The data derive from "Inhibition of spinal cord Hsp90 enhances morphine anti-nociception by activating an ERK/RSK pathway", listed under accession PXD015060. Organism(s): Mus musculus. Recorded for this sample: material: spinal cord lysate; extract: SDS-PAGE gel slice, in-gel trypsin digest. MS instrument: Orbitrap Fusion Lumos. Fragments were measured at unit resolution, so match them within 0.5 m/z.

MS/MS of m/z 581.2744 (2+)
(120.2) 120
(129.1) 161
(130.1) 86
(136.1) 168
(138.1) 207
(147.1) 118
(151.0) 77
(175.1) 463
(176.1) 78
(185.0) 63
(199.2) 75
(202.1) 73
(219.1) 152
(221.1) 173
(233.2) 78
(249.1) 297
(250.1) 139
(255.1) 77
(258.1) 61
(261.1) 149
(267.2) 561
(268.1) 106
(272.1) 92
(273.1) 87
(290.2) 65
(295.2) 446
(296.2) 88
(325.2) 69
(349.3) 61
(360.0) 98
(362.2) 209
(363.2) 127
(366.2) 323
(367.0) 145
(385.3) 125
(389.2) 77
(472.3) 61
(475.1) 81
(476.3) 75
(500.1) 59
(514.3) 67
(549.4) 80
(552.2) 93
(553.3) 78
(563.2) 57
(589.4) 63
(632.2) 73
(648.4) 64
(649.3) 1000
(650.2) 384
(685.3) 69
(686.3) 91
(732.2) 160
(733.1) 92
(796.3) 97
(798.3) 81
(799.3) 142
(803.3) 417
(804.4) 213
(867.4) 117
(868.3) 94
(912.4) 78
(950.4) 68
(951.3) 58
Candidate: FFAM[+15.9949]PYVDR, probability 99%
Modified residues: oxidation on M4; Calculated monoisotopic mass: 1160.5325 Da; Error: +1.5 ppm; From protein: Large ribosomal subunit protein uL29m (Mrpl47, Q8K2Y7); Taxon: Mus musculus; Residues the ladder does not order: none
Interpreted peaks: 136.1: imm Y, 175.1: y1, 267.2: a2, 272.1: y2-H2O, 290.2: y2, 295.2: b2, 325.2: y5^2+, 366.2: b3, 389.2: y3, 552.2: y4, 632.2: y5-NH3, 649.3: y5, 650.2: y5 isotope, 796.3: y6, 867.4: y7